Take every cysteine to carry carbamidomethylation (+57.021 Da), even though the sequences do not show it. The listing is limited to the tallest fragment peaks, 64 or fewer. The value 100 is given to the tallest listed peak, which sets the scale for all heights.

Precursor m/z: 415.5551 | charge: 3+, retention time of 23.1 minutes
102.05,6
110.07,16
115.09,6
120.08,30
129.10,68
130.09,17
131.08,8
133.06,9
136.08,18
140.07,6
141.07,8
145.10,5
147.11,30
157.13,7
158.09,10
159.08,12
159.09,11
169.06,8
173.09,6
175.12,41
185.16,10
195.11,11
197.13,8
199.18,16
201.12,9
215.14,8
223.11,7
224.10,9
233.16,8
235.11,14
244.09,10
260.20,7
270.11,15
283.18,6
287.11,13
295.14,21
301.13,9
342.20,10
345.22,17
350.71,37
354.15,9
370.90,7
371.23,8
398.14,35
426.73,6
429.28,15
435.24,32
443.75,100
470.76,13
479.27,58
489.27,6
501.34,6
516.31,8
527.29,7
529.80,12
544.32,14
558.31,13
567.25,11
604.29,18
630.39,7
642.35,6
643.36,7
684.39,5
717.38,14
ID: EGTAWRQAGLR
Posterior probability: 0.99
Calculated monoisotopic mass: 1243.6422 Da; Mass error: +1.0 ppm; Intensity explained: 44%; Bonds covered: 8 of 10; Order taken from the database: Q7-A8, G9-L10
Annotation: 102.05 a1 | 145.10 internal TA-28 | 158.09 y1-17 | 159.08 a2 | 159.09 imm(W) | 169.06 b2-18 | 173.09 internal TA | 175.12 y1 | 270.11 b3-18 | 342.20 y6-17^2 | 345.22 y3 | 350.71 y6^2 | 435.24 y7-17^2 | 443.75 y7^2 | 470.76 y8-17^2 | 479.27 y8^2 | 527.29 y5-17 | 529.80 y9^2 | 544.32 y5 | 558.31 y10^2

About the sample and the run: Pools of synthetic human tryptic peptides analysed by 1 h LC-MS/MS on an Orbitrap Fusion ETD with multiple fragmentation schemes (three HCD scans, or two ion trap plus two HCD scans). Sample details: run type: standard. The fragmentation method was HCD. The sample consists of synthetic peptides.